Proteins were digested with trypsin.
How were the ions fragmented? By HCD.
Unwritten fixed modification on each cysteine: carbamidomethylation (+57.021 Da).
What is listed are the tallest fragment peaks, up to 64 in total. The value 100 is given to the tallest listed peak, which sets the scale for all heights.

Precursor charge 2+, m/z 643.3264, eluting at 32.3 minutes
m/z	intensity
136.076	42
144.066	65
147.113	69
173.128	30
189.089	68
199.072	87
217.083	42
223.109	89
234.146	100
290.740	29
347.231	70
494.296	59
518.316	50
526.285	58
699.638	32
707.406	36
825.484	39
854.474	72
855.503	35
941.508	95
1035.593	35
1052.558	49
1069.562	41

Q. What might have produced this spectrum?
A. DTQSFNVFLSK - 99%

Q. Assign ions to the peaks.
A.
147.113,y1
189.089,a2
199.072,b2-H2O
217.083,b2
234.146,y2
347.231,y3
494.296,y4
526.285,y9-H2O++
707.406,y6
854.474,y7
941.508,y8
1052.558,y9-NH3
1069.562,y9

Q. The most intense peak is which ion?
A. m/z 234.146, ion y2, the last 2 residues (SK), charge 1+.

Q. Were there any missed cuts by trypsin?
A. None.

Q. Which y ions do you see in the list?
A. y1, y2, y3, y4, y6, y7, y8 and y9.